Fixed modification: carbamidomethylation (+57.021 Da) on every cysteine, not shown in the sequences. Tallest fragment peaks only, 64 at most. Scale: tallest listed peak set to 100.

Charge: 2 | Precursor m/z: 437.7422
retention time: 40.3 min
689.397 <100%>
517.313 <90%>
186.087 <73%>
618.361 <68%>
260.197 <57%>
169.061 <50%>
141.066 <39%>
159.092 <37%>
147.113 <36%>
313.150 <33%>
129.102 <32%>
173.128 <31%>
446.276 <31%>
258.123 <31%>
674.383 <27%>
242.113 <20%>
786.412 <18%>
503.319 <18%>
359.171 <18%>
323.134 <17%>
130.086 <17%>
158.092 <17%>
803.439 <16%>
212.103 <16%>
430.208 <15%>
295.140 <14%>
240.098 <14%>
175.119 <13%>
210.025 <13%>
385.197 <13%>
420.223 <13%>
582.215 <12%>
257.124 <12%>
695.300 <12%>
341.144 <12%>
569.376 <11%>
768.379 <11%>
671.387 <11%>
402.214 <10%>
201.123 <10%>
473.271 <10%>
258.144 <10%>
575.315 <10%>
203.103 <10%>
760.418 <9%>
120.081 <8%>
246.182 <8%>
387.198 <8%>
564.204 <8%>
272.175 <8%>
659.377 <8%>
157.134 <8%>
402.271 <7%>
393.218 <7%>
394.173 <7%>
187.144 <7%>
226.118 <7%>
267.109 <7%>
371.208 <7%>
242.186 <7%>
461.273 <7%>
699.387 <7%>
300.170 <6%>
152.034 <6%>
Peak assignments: y1 147.11, y2 260.20, y3 446.28, y4 517.31, y5 618.36, y6 689.40, y7 803.44, b2 186.09, b3 257.12, y1-H2O 129.10, y1-NH3 130.09, y2-H2O 242.19, y6-H2O 671.39, y7-NH3 786.41, y7-H2O^2 393.22, b2-NH3 169.06, b3-NH3 240.10, b4-NH3 341.14, a2 158.09, int AW 258.12, int WL-CO 272.18, int WL 300.17, int TAW 359.17, int AWL 371.21, int ATAW 430.21, Imm-W 159.09
Candidates: {"ANATAWLK": 0.99}
Elemental formula: C40H63N11O11; Calculated monoisotopic mass: 873.4709 Da; Precursor error: -1.1 ppm; Intensity explained: 62%; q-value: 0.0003; Order not fixed by the main ion series: none
Likely also present: EHEGEIITGVVK, charge 3, m/z 437.57; its peaks: y2 246.18, b2 267.11, y4 402.27, y5 503.32, b5 582.22, b6 695.30

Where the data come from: Digestion was done with trypsin. Spectrometer: Q Exactive HF.